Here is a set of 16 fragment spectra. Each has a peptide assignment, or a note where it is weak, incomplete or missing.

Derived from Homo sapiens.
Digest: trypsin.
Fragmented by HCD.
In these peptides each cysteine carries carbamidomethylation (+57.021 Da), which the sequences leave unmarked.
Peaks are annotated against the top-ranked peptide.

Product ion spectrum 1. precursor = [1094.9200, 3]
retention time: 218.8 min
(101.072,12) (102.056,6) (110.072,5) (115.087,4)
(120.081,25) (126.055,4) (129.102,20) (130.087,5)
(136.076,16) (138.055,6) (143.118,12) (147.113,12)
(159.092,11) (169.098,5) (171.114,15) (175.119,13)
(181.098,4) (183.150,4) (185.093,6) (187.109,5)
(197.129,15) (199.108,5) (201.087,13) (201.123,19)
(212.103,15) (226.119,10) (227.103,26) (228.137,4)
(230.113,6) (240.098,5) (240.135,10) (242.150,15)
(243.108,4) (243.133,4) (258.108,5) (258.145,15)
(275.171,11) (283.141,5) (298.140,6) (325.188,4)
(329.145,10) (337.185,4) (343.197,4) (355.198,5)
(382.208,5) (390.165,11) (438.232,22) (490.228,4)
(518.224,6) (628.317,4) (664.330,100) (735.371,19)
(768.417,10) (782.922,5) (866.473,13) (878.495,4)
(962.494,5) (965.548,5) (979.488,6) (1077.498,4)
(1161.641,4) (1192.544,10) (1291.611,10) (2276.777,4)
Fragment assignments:
y1 147.113
y2 275.171
y3 438.232
y5 664.330
y6 735.371
y8 962.494
y10 1192.544
y11 1291.611
b2 171.114
b3 242.150
b15(2+) 782.922
y1-H2O 129.102
y1-NH3 130.087
y2-NH3 258.145
a2 143.118
int. AP 169.098
int. PE-CO 199.108
int. AE 201.087
int. TV 201.123
int. NP 212.103
int. PE 227.103
int. QT 230.113
int. EQ-H2O 240.098
int. EQ 258.108
int. PNA 283.141
int. APE 298.140
int. AEQ 329.145
int. PNAV 382.208
int. PEY 390.165
int. PEYQ 518.224
imm. Q 101.072
imm. E 102.056
imm. Y 136.076
Call: GIAEQTVVTLRNPNAVLTLVDDNLAPEYQK picked at isotope +1
Reliability: strong, 90%
Close rivals: none
Modifications: none; Organism: Homo sapiens

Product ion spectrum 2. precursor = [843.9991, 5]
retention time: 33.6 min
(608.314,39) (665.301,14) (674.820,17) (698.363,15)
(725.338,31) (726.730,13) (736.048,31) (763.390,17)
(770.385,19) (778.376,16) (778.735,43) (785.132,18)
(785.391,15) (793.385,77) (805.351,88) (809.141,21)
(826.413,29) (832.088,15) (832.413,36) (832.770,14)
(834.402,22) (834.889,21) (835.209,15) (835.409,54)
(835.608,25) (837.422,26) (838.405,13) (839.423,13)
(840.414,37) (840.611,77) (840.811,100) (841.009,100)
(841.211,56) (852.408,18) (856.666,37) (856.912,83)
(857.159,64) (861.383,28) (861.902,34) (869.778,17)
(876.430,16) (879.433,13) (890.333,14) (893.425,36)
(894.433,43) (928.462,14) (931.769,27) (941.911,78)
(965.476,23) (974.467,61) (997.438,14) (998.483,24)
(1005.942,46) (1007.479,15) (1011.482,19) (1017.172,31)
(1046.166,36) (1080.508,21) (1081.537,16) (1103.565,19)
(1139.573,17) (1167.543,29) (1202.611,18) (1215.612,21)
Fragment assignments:
y5 778.376
y11(2+) 674.820
y12(2+) 725.338
y13(2+) 805.351
y14(2+) 861.902
y15(2+) 941.911
y16(2+) 1005.942
y22(3+) 893.425
y23(3+) 931.769
y24(3+) 974.467
y25(3+) 1017.172
y26(3+) 1046.166
b7 793.385
b8 894.433
b9 1080.508
b10 1167.543
b18(3+) 698.363
b19(2+) 1103.565
b19(3+) 736.048
b20(3+) 778.735
b21(3+) 832.088
b22(3+) 869.778
y16-NH3(2+) 997.438
b8-H2O 876.430
p-H2O(5+) 840.414
p-NH3(5+) 840.611
p-NH3(5+)+i 840.811
p-NH3(5+)+2i 841.009
p-NH3(5+)+3i 841.211
Call: TSYRIGDTWSKKDNRGNLLQCICTGNGRGEWKCER
Reliability: strong, 90%
Close rivals: none
Modifications: only the fixed ones; Organism: Homo sapiens

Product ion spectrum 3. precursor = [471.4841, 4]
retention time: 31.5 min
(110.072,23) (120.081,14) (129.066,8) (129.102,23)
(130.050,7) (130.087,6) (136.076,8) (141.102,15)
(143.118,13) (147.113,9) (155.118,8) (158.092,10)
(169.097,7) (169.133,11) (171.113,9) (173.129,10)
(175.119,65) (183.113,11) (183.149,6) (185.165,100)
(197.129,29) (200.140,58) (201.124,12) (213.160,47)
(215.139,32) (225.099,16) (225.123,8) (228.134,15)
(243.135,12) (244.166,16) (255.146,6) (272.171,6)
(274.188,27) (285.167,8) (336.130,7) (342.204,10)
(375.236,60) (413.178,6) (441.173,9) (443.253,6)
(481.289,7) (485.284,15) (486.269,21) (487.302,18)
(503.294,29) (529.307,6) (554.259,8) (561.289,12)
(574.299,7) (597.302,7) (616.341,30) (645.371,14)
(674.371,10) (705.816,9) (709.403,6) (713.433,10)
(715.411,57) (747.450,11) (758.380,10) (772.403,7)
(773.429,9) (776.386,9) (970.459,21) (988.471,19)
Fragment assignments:
y1 175.119
y2 274.188
y3 375.236
y4 503.294
y7 776.386
y9 988.471
b2 213.160
b3 342.204
y1-NH3 158.092
y4-H2O 485.284
y4-NH3 486.269
y9-H2O 970.459
y13-H2O(2+) 705.816
a2 185.165
int. LS-CO 173.129
int. LS-H2O 183.113
int. LS 201.124
int. LE-CO 215.139
int. SH 225.099
int. LE-H2O 225.123
int. LE 243.135
int. SESH 441.173
int. LELS 443.253
imm. H 110.072
Call: VLELSESHPDSGEQTVR
Reliability: very strong, 99%
Close rivals: none
Modifications: none; Organism: Homo sapiens

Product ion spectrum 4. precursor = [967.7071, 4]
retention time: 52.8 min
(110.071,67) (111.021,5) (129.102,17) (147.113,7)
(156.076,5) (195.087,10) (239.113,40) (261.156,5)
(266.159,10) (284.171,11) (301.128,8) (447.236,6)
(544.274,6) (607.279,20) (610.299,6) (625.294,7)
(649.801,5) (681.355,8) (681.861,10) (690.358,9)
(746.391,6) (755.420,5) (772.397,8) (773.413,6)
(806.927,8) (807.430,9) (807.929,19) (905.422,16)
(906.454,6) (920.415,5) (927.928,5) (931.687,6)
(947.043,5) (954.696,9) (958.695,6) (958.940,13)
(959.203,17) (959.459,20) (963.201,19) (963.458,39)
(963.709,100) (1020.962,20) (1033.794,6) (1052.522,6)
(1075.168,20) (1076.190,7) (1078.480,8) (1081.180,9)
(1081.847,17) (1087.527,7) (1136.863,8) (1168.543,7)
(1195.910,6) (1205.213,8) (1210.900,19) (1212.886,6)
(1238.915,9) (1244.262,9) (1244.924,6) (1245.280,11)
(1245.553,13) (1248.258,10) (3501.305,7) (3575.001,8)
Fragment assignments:
y1 147.113
y2 284.171
y3 447.236
y4 610.299
y7 905.422
y17(2+) 1020.962
y18(2+) 1078.480
y27(3+) 1081.847
y32(3+) 1244.262
b2 239.113
b6 625.294
b13(2+) 690.358
y1-H2O 129.102
y2-H2O 266.159
b6-H2O 607.279
b13-H2O(2+) 681.355
b13-NH3(2+) 681.861
p-H2O(4+) 963.201
p-NH3(4+) 963.458
imm. H 110.071
p-NH3(4+)+i 963.709
Call: HTATVDGRTILVDFWDTAGQERFQSMHASYYHK
Reliability: strong, 90%
Close rivals: none
Modifications: none; Organism: Homo sapiens

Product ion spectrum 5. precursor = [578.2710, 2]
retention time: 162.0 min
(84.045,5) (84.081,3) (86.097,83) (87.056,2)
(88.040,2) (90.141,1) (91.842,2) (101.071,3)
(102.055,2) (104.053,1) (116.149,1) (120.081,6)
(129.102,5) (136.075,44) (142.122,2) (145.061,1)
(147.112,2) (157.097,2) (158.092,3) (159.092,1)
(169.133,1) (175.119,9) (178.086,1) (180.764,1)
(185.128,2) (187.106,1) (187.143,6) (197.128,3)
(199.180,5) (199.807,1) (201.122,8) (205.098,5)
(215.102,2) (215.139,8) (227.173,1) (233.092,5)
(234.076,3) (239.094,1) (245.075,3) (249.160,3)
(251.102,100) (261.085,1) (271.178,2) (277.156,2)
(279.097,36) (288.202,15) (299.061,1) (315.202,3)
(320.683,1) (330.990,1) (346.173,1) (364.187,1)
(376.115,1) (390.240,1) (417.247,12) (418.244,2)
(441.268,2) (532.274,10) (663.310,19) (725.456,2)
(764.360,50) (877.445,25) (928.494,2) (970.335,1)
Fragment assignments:
y1 175.119
y2 288.202
y3 417.247
y4 532.274
y5 663.310
y6 764.360
y7 877.445
b2 279.097
y1-NH3 158.092
y2-NH3 271.178
b2-H2O 261.085
a1 88.040
a2 251.102
a3 364.187
int. IT-CO 187.143
int. IT-H2O 197.128
int. IT 215.139
int. DE 245.075
int. YI-CO 249.160
int. YI 277.156
int. MDE 376.115
imm. E-H2O 84.045
imm. L/I 86.097
imm. E 102.055
imm. M 104.053
imm. Y 136.075
Call: N[Deamidated]YITMDELR
Reliability: very strong, 99%
Close rivals: none
Modifications: deamidation on N1; Organism: Homo sapiens

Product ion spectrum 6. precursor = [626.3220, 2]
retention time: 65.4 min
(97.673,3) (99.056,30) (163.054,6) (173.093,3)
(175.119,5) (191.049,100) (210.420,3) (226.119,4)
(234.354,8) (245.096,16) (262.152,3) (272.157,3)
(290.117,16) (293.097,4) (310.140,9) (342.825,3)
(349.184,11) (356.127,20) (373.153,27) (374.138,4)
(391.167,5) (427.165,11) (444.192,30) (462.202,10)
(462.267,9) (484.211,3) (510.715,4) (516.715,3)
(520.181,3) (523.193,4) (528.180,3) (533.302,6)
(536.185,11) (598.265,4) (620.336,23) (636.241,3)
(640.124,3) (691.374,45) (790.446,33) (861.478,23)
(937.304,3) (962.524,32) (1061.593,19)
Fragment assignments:
y1 175.119
y2 262.152
y3 349.184
y4 462.267
y5 533.302
y6 620.336
y7 691.374
y8 790.446
y9 861.478
y10 962.524
y11 1061.593
b1 191.049
b2 290.117
b3 391.167
b4 462.202
b2-CH4SO 226.119
b3-H2O 373.153
b4-H2O 444.192
a1 163.054
int. TA 173.093
Call: [Carbamyl]-M[Oxidation]VTAVASALSSR
Reliability: very strong, 99%
Close rivals: none
Modifications: carbamylation on the N-terminus and oxidation on M1; Organism: Homo sapiens

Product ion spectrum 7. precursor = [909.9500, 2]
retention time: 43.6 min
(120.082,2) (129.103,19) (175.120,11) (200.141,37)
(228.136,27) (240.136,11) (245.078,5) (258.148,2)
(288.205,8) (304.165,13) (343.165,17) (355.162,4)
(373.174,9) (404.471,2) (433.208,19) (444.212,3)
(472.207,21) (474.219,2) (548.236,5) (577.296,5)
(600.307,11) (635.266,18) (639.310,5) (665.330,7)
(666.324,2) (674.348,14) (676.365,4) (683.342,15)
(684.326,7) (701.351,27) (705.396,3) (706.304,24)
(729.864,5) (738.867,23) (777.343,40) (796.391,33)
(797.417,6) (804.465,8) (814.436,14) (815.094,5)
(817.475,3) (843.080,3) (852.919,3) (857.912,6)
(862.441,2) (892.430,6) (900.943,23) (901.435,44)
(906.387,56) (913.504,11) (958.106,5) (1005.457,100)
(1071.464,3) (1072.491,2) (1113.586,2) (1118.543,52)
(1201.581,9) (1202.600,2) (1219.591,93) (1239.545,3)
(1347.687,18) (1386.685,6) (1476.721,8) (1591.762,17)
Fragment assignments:
y1 175.120
y2 304.165
y3 433.208
y4 548.236
y5 635.266
y6 706.304
y7 777.343
y8 906.387
y9 1005.457
y10 1118.543
y11 1219.591
y12 1347.687
y12(2+) 674.348
y11-H2O 1201.581
int. DE 245.078
Call: [Acetyl]-RICKTIVEAASDEER
Reliability: strong, 90%
Close rivals: none
Modifications: acetylation on the N-terminus; Organism: Homo sapiens

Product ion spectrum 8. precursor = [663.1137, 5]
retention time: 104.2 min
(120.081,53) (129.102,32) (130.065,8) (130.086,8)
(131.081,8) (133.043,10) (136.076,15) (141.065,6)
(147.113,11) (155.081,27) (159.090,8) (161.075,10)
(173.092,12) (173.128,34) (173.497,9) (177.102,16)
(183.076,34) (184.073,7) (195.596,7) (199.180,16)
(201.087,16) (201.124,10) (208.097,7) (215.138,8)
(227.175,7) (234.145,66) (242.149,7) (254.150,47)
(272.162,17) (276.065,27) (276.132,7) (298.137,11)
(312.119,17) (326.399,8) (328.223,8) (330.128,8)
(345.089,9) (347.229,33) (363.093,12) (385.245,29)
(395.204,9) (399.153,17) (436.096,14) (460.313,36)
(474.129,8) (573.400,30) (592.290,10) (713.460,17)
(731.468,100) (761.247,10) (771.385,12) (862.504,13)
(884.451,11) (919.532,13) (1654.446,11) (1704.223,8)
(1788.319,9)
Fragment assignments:
y1 147.113
y2 234.145
y3 347.229
y4 460.313
y5 573.400
y7 731.468
y8 862.504
y9 919.532
b2 201.087
b3 330.128
y1-H2O 129.102
y1-NH3 130.086
y7-H2O 713.460
b2-H2O 183.076
b3-H2O 312.119
b4-H2O 399.153
a2 173.092
int. SL-CO 173.128
int. LL-CO 199.180
int. SL 201.124
int. LT 215.138
int. LL 227.175
int. LQ 242.149
int. GTL-H2O 254.150
int. GTL 272.162
int. CD 276.065
int. FQ 276.132
int. TLL 328.223
int. GTLL 385.245
int. HSLG 395.204
int. CDC 436.096
imm. F 120.081
imm. C(cam) 133.043
Call: EAESCDCLQGFQLTHSLGGGTGSGMGTLLLSK
Reliability: weak, 45%
Close rivals: EAESCDCLQGFQLTHSLGGGTGSGMGTLLISK - weak, 45%
The sequence fits with Ile and with Leu.

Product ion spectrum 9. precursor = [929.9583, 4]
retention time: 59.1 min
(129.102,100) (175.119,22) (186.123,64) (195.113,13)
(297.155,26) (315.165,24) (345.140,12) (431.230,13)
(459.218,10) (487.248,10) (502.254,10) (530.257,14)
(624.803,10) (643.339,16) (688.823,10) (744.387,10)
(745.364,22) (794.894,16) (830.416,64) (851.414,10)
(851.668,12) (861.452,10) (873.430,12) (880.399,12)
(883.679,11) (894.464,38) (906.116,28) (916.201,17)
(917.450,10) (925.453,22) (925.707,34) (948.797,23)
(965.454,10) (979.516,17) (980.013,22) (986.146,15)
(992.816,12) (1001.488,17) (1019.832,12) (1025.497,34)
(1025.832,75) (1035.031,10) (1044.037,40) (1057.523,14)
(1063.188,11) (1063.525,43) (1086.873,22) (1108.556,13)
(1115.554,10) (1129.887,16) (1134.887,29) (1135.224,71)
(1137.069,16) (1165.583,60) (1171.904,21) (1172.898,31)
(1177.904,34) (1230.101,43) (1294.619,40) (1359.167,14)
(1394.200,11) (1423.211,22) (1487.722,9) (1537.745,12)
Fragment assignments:
y1 175.119
y8 861.452
y8(2+) 431.230
y12(2+) 688.823
y13(2+) 745.364
y14(2+) 794.894
y15(2+) 830.416
y16(2+) 894.464
y18(2+) 979.516
y19(2+) 1044.037
y20(2+) 1108.556
y21(2+) 1137.069
y22(2+) 1165.583
y23(2+) 1230.101
y24(2+) 1294.619
y25(3+) 906.116
y26(2+) 1394.200
y27(3+) 948.797
y29(2+) 1537.745
y29(3+) 1025.497
y30(3+) 1063.188
y31(3+) 1086.873
y33(3+) 1134.887
y33(4+) 851.414
y34(3+) 1177.904
y34(4+) 883.679
b2 186.123
b3 315.165
b5 459.218
b6 530.257
b7 643.339
b8 744.387
b9 873.430
b11 1001.488
b18(2+) 880.399
b20(2+) 965.454
b32(3+) 1057.523
y19-H2O(2+) 1035.031
b3-H2O 297.155
p-H2O(4+) 925.453
p-NH3(4+) 925.707
int. EGSA 345.140
y33(4+)+i 851.668
y18(2+)+i 980.013
y29(3+)+i 1025.832
y33(3+)+i 1135.224
Call: GKEGSALTEGAKEEGGEEVAKAVLEQEETAAASRER
Reliability: very strong, 99%
Close rivals: none
Modifications: none; Organism: Homo sapiens

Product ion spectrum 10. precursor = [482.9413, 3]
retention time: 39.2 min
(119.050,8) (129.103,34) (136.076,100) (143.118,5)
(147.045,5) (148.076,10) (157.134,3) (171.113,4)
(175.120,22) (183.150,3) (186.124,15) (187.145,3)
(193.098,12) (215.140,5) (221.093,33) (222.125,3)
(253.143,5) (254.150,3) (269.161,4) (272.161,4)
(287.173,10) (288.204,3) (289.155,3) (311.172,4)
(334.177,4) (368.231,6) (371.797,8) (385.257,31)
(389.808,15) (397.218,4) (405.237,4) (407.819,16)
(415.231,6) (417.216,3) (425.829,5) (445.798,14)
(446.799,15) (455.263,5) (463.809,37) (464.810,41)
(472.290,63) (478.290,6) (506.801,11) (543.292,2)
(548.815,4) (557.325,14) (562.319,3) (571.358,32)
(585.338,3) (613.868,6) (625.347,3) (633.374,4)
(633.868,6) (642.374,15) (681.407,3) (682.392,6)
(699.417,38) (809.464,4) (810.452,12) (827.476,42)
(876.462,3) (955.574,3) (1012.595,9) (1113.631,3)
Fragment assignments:
y1 175.120
y2 288.204
y3 385.257
y4 472.290
y5 571.358
y6 699.417
y7 827.476
y8 955.574
y8(2+) 478.290
y9 1012.595
y9(2+) 506.801
y10(2+) 557.325
y11(2+) 613.868
y12(2+) 642.374
b2 221.093
b3 334.177
b8 876.462
y3-NH3 368.231
y4-NH3 455.263
y6-H2O 681.407
y6-NH3 682.392
y7-H2O 809.464
y7-NH3 810.452
y7-H2O(2+) 405.237
y10-NH3(2+) 548.815
y12-H2O(2+) 633.374
y12-NH3(2+) 633.868
b4-H2O 417.216
a2 193.098
int. GL-CO 143.118
int. GL 171.113
int. GK 186.124
int. LT-CO 187.145
int. LT 215.140
int. GLT-H2O 254.150
int. TGK-H2O 269.161
int. GLT 272.161
int. TGK 287.173
int. TGKQ 415.231
imm. Y 136.076
Call: YGLTGKQQVSPIR
Reliability: very strong, 99%
Close rivals: none
Modifications: none; Organism: Homo sapiens

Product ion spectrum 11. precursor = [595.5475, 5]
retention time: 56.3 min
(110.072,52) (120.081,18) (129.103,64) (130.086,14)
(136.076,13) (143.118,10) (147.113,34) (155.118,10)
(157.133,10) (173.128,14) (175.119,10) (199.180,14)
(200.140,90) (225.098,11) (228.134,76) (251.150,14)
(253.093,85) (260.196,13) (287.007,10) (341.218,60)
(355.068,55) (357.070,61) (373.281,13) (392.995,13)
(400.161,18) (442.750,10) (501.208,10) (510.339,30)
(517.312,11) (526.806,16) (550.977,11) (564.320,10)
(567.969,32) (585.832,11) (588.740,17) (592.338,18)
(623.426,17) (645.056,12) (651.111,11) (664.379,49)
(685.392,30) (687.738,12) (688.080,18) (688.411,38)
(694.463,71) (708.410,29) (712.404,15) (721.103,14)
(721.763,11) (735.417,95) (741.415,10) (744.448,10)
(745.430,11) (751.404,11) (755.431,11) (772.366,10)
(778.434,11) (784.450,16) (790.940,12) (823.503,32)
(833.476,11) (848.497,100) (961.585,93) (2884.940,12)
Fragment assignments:
y1 147.113
y2 260.196
y3 373.281
y4 510.339
y5 623.426
y6 694.463
y7 823.503
y19(3+) 687.738
y21(3+) 744.448
b2 253.093
b3 400.161
b4 501.208
y1-H2O 129.103
y1-NH3 130.086
a2 225.098
imm. H 110.072
imm. F 120.081
Call: DHFTKLAVEAVLRLKGSGNLEAIHIIK picked at isotope +1
Reliability: strong, 90%
Close rivals: none
Modifications: none; Organism: Homo sapiens

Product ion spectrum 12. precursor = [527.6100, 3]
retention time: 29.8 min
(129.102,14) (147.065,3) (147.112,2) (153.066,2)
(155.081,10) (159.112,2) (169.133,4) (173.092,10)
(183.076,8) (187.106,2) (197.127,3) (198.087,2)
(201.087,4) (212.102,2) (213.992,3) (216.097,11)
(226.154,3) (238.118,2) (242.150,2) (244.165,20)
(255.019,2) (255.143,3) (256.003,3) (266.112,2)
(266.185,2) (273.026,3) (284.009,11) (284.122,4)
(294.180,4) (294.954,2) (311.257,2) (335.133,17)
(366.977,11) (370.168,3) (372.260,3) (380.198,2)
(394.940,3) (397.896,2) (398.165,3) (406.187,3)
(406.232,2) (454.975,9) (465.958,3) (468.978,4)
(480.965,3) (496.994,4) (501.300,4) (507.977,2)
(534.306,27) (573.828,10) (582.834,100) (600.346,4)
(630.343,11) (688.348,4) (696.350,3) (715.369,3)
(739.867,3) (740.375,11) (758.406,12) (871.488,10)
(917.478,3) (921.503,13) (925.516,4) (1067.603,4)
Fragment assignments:
y1 147.112
y2 244.165
y3 372.260
y4 501.300
y5 630.343
y6 758.406
y7 871.488
y9 1067.603
y9(2+) 534.306
y10(2+) 582.834
b2 201.087
y1-H2O 129.102
y2-H2O 226.154
y4-H2O(2+) 242.150
y10-H2O(2+) 573.828
b2-H2O 183.076
b3-H2O 284.122
a2 173.092
int. PV-CO 169.133
int. PV 197.127
int. PPV 294.180
int. PVIQEE 696.350
Call: EATN[Deamidated]PPVIQEEKPK
Reliability: moderate, 80%
Close rivals: EATNPPVIQEEKPK picked at isotope +1 - very weak, 20%
A deamidated peptide is hard to tell from a heavier isotope of the unmodified one.
Organism: Homo sapiens

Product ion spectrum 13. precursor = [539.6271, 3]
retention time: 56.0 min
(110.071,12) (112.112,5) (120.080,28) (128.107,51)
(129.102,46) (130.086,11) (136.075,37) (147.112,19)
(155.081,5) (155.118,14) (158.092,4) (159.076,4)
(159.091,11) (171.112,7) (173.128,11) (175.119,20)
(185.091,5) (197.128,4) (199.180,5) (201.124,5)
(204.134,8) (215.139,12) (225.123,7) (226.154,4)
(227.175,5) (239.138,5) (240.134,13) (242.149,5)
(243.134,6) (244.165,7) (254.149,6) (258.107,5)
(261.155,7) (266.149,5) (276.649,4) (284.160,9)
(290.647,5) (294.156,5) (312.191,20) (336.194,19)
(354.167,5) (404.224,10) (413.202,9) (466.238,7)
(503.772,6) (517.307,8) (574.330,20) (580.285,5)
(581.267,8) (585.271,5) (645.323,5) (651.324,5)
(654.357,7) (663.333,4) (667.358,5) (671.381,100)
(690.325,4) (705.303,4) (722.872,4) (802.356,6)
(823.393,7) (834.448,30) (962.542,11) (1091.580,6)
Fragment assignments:
y1 175.119
y3 404.224
y4 517.307
y5 574.330
y6 671.381
y6(2+) 336.194
y7 834.448
y8 962.542
y9 1091.580
y11(2+) 667.358
b2 284.160
b3 413.202
y1-NH3 158.092
y6-NH3 654.357
y12-NH3(2+) 722.872
b2-H2O 266.149
a1 128.107
int. PG 155.081
int. GI 171.112
int. EL-CO 215.139
int. EL-H2O 225.123
int. IQ 242.149
int. EL 243.134
int. QE 258.107
imm. Y 136.075
Call: [Acetyl]-LQELEKYPGIQTR
Reliability: very strong, 99%
Close rivals: none
Modifications: acetylation on the N-terminus; Organism: Homo sapiens

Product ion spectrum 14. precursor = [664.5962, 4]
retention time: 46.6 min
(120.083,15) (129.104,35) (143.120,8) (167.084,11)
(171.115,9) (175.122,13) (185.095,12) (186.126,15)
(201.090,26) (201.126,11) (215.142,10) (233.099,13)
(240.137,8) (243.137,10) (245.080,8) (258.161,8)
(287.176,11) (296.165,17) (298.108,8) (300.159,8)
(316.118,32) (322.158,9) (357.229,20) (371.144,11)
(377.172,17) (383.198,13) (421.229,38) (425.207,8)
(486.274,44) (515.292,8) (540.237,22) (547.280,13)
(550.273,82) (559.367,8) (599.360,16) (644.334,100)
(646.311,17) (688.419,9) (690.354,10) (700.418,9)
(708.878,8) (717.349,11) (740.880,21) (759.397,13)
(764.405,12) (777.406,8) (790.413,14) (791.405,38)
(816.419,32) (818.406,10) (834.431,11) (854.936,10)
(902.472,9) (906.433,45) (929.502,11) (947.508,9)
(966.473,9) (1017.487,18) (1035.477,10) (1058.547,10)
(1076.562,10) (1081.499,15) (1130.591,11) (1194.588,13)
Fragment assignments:
y1 175.122
y2 322.158
y3 421.229
y4 550.273
y6 764.405
y8 966.473
y9 1081.499
y10 1194.588
y12(2+) 690.354
y13(2+) 740.880
y14(2+) 790.413
y15(2+) 854.936
b6 777.406
b7 834.431
b8 947.508
b9 1076.562
y2-CH4SO 258.161
y3-CH4SO 357.229
y4-CH4SO 486.274
y5-CH4SO 599.360
y10-CH4SO 1130.591
y13-CH4SO(2+) 708.878
y16-H2O(2+) 902.472
b3-H2O 371.144
b5-H2O 646.311
b6-H2O 759.397
b7-H2O 816.419
b8-H2O 929.502
b9-H2O 1058.547
a2 233.099
int. TGK 287.176
int. GLE 300.159
imm. F 120.083
Call: EMQKFLGLEVTGKLDSDTLEVM[Oxidation]R
Reliability: very strong, 99%
Close rivals: none
Modifications: oxidation on M22; Organism: Homo sapiens

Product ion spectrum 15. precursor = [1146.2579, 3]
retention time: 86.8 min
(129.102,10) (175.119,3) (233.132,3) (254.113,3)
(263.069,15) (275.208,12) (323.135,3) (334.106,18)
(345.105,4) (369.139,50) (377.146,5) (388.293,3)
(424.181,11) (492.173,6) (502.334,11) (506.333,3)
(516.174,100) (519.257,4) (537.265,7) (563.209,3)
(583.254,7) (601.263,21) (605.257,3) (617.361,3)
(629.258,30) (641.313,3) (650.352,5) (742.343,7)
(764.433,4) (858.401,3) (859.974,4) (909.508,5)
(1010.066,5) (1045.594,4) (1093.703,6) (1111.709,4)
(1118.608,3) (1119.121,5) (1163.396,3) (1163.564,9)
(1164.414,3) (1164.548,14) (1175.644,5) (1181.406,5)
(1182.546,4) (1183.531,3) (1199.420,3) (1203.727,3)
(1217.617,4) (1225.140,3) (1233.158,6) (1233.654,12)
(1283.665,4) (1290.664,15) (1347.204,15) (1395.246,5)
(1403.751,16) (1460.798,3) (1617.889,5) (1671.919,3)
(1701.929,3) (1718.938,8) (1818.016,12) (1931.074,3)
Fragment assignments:
y2 275.208
y3 388.293
y4 502.334
y5 617.361
y6 764.433
y10 1203.727
y14 1617.889
y15 1718.938
y15(2+) 859.974
y16 1818.016
y16(2+) 909.508
y17 1931.074
y20(2+) 1118.608
y21(2+) 1175.644
y22(2+) 1233.158
y23(2+) 1290.664
y24(2+) 1347.204
y25(2+) 1403.751
y1-H2O 129.102
y15-NH3 1701.929
y25-NH3(2+) 1395.246
b3-H2O 254.113
b4-H2O 369.139
b11-H2O 1183.531
int. DDN 345.105
int. DNF 377.146
int. DDNF 492.173
y22(2+)+i 1233.654
Call: Q[Deamidated]AADMILLDDNFASIVTGVEEGRLIFDNLKK
Reliability: strong, 85%
Close rivals: QAADMILLDDNFASIVTGVEEGRLIFDNLKK picked at isotope +1 - very weak, 15%
A deamidated peptide is hard to tell from a heavier isotope of the unmodified one.
Modifications: deamidation on Q1

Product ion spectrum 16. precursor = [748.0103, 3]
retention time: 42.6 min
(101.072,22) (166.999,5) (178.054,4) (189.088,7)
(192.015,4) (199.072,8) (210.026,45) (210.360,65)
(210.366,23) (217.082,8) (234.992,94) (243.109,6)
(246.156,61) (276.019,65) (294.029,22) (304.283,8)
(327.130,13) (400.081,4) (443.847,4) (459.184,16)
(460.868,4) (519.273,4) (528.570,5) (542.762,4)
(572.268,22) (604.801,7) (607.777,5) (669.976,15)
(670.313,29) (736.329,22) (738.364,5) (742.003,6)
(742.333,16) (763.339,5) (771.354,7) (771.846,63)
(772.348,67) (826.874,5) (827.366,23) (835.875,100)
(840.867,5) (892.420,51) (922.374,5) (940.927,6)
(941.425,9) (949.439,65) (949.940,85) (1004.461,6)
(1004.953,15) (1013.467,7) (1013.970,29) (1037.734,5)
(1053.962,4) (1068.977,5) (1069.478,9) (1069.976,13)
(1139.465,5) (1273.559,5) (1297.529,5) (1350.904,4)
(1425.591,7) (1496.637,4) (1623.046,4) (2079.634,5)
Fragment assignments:
y2 246.156
y9(2+) 607.777
y11(2+) 736.329
y12(2+) 771.846
y13(2+) 835.875
y14(2+) 892.420
y15(2+) 949.439
y16(2+) 1013.467
b2 217.082
b4 459.184
b5 572.268
b15(2+) 941.425
y12-NH3(2+) 763.339
y13-H2O(2+) 826.874
y13-NH3(2+) 827.366
y15-NH3(2+) 940.927
y16-H2O(2+) 1004.461
y16-NH3(2+) 1004.953
b2-H2O 199.072
b3-H2O 327.130
a2 189.088
p-H2O(3+) 742.003
p-NH3(3+) 742.333
int. QN 243.109
imm. Q 101.072
y12(2+)+i 772.348
y15(2+)+i 949.940
Call: DTQNLQAQEEEREFYN[Deamidated]AR
Reliability: strong, 95%
Close rivals: DTQNLQAQ[Deamidated]EEEREFYNAR - very weak, 5%
Same sequence; the site is what is uncertain.
Modifications: deamidation on N16; Organism: Homo sapiens